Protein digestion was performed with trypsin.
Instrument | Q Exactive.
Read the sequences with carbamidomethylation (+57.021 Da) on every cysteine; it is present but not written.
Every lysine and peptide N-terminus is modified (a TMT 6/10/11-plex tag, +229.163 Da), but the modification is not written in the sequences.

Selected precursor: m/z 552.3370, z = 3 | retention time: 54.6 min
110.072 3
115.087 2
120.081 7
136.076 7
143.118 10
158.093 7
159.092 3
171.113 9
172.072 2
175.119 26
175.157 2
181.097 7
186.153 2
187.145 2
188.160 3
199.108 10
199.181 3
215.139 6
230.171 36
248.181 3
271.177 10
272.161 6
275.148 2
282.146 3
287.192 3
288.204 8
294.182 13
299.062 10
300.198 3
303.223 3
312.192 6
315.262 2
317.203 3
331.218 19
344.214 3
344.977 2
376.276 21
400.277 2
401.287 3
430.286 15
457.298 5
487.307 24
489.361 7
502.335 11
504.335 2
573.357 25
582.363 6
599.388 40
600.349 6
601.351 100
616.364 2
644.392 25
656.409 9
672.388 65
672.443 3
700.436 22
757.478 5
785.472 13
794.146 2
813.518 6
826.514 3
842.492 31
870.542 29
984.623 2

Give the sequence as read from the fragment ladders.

The precursor is at m/z 552.3370, its charge is 3+, and its neutral mass is 1653.989 Da.

y series | from C-terminus | start H2O + H+ (19.018):
y1 175.119: +156.101 = R
y2 288.204: +113.085 = L/I
y3 401.287: +113.083 = L/I
y4 502.335: +101.048 = T
y5 599.388: +97.053 = P
y6 700.436: +101.048 = T
y7 813.518: +113.082 = L/I
y8 870.542: +57.024 = G
MH+ minus the last y ion: 784.45 = a gap that this step does not resolve

From a start of one proton (1.007), the b ions read from the N-terminal end:
b1 331.218: +330.211 = T with the terminal +229.16
b2 430.286: +99.068 = V
b3 487.307: +57.021 = G
b4 601.351: +114.044 = N
b5 672.388: +71.037 = A
b6 785.472: +113.084 = L/I
b7 842.492: +57.020 = G

Matched to TVGNALGITPTIIR, 1653.998 Da calc. The ladders do not distinguish L from I.

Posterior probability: 0.99
Explained peaks:
- 175.119: y1
- 288.204: y2
- 401.287: y3
- 502.335: y4
- 599.388: y5
- 300.198: y5++
- 700.436: y6
- 813.518: y7
- 870.542: y8
- 331.218: b1
- 430.286: b2
- 487.307: b3
- 601.351: b4
- 672.388: b5
- 785.472: b6
- 842.492: b7
- 158.093: y1-NH3
- 271.177: y2-NH3
- 582.363: y5-NH3
- 303.223: a1
- 573.357: a4
- 644.392: a5
- 757.478: a6
- 143.118: internal LG-CO
- 171.113: internal LG
- 172.072: internal GN
- 181.097: internal TP-H2O
- 187.145: internal IT-CO
- 199.108: internal TP
- 215.139: internal IT
- 272.161: internal GIT
- 294.182: internal ITP-H2O
- 312.192: internal ITP
- 230.171: intact tag